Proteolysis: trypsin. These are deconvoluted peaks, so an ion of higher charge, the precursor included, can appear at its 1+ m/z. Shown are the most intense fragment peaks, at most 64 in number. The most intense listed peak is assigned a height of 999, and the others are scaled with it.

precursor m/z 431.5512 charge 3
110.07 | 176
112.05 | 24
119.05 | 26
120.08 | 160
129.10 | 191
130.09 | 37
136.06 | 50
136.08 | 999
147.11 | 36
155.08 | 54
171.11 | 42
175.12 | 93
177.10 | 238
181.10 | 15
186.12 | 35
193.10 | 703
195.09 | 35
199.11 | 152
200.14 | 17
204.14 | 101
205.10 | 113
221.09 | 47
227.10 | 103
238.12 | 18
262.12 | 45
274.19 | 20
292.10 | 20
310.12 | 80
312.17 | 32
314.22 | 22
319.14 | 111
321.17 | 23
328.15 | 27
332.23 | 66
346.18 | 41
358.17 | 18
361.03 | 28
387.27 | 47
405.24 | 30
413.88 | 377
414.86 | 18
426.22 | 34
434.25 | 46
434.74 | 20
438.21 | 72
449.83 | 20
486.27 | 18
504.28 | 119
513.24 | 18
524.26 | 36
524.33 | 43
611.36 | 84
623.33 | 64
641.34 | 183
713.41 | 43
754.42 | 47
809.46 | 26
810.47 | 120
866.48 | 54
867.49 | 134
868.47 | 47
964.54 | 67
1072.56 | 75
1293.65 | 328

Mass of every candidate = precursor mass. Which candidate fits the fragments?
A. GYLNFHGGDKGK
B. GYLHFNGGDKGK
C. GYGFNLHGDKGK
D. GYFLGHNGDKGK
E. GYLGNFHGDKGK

GYGFNLHGDKGK, option C.

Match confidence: 0.99
Explained peaks: H immonium at 110.07, F immonium at 120.08, y(1)-H2O at 129.10, y(1)-NH3 at 130.09, Y immonium at 136.08, y(1) at 147.11, GF-CO internal at 177.10, y(2)-H2O at 186.12, a(2) at 193.10, HG internal at 195.09, y(2) at 204.14, GF internal at 205.10, b(2) at 221.09, FN internal at 262.12, HGD internal at 310.12, y(6)-H2O++ at 312.17, y(3)-H2O at 314.22, GFN internal at 319.14, y(6)++ at 321.17, y(3) at 332.23, GDKG internal at 358.17, y(8)-NH3++ at 426.22, HGDK internal at 438.21, y(5)-H2O at 486.27, y(5) at 504.28, y(6)-H2O at 623.33, y(6) at 641.34, y(7) at 754.42, y(8) at 868.47, y(10) at 1072.56